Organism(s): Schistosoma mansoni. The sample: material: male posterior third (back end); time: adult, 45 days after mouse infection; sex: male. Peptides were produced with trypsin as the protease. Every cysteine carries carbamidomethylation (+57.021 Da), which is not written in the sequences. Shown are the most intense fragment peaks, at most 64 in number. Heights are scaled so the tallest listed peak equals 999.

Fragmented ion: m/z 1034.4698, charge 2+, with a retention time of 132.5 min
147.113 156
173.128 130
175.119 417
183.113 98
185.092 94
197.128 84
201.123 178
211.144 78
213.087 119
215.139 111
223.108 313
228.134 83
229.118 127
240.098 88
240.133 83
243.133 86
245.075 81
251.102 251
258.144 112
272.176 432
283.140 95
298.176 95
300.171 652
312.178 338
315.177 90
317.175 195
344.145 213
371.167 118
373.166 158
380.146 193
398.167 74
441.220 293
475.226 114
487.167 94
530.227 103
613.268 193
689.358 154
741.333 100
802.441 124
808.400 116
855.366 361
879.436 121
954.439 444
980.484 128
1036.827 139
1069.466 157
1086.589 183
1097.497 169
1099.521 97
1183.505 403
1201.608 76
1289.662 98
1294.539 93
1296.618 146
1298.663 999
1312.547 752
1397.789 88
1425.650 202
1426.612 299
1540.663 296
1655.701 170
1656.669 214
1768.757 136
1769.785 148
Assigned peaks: 175.119 is y1, 201.123 is internal LD-CO, 215.139 is internal IE-CO, 229.118 is internal LD, 243.133 is internal IE, 245.075 is internal DE, 272.176 is a2, 300.171 is b2, 312.178 is y2, 344.145 is internal LDD, 441.220 is y3, 530.227 is internal WLDD, 613.268 is y5, 741.333 is y6, 855.366 is y7, 954.439 is y8, 1069.466 is y9, 1183.505 is y10, 1294.539 is y11-H2O, 1312.547 is y11, 1425.650 is y12, 1540.663 is y13, 1655.701 is y14, 1768.757 is y15
ID: LWLDDIENDVNQGDEHR
Confidence: 99%
Other possibilities: none close
Mods: none
Formula: C87H130N26O33
Cleavages seen: 14 of 16
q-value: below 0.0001
Protein: Protein kinase (A0A3Q0KIA3)
Species: Schistosoma mansoni
Observed mass: 2066.925 Da